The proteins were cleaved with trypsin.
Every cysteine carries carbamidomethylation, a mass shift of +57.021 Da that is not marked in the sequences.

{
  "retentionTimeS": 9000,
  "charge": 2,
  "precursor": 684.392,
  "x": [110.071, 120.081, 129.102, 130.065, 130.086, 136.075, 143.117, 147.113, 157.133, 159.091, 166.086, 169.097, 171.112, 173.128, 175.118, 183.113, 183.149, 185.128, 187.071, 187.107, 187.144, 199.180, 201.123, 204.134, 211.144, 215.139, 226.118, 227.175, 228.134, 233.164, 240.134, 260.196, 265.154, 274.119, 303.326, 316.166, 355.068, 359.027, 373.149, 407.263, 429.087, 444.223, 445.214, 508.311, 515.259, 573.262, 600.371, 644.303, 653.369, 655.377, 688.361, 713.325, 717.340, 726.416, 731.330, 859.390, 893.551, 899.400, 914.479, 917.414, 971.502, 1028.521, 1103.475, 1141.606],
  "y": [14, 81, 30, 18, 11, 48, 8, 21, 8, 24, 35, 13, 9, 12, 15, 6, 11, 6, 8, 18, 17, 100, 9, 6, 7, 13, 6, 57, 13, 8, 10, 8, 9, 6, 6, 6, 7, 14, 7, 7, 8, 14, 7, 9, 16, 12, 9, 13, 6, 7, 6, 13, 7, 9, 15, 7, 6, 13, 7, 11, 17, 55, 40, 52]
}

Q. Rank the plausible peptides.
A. IIIGGGMAFTFLK
Estimated probability: 0.99

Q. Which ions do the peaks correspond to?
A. imm(F) at 120.081, y_1-H2O at 129.102, y_1-NH3 at 130.086, internal IG-CO at 143.117, y_1 at 147.113, internal IG at 171.112, a_2 at 199.180, b_2 at 227.175, internal IGG at 228.134, y_2 at 260.196, y_3 at 407.263, y_4 at 508.311, y_5 at 655.377, y_6 at 726.416, y_8 at 914.479, y_9 at 971.502, y_10 at 1028.521, y_11 at 1141.606

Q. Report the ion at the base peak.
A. m/z 199.180 is a_2: the first 2 residues (II), charge 1+, minus CO.

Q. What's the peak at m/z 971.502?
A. mz=971.502; ion=y_9; description=the last 9 residues (GGMAFTFLK), charge 1+